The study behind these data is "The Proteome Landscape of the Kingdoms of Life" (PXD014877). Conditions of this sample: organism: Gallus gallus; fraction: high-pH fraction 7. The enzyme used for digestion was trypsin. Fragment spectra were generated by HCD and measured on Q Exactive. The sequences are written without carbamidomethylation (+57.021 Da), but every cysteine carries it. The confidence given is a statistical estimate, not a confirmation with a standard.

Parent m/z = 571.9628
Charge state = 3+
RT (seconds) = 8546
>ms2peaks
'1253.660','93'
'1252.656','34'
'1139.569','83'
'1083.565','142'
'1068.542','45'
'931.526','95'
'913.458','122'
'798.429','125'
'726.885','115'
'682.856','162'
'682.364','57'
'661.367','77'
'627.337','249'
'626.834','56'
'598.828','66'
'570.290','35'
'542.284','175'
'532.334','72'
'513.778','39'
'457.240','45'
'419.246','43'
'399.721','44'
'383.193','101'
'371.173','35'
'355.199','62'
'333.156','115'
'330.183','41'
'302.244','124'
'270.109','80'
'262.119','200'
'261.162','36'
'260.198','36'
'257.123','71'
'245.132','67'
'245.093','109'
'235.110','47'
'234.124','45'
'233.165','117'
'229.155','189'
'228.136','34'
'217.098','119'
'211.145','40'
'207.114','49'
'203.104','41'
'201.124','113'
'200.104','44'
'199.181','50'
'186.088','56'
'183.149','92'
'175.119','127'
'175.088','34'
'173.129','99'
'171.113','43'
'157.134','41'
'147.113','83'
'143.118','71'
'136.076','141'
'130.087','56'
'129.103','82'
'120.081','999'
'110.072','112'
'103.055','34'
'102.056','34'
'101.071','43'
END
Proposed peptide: FNAQGLGLDHELMLR, 0.99
Modified residues: none
Precursor error: -0.1 ppm
Protein match: Pyridine nucleotide-disulfide oxidoreductase domain-containing protein 1 (PYROXD1, A0A8V0YNN2)
Observed mass: 1712.867 Da
Order taken from the database: F1-N2, M13-L14
Fragment matches: 175.119: y1 +R, 419.246: y3 +ML, 532.334: y4 +L, 661.367: y5 +E, 798.429: y6 +H, 399.721: y6²⁺, 913.458: y7 +D, 457.240: y7²⁺, 513.778: y8²⁺ +L, 1083.565: y9 +G, 542.284: y9²⁺, 598.828: y10²⁺ +L, 1253.660: y11 +G, 627.337: y11²⁺, 726.885: y13²⁺ +AQ, 262.119: b2 +FN, 333.156: b3 +A, 682.364: y12-H2O²⁺, 682.856: y12-NH3²⁺, 245.093: b2-NH3, 234.124: a2, 143.118: internal GL-CO, 171.113: internal GL, 186.088: internal NA, 200.104: internal AQ, 228.136: internal GLG, 245.132: internal LM, 257.123: internal AQG, 101.071: immonium Q, 102.056: immonium E, 110.072: immonium H, 120.081: immonium F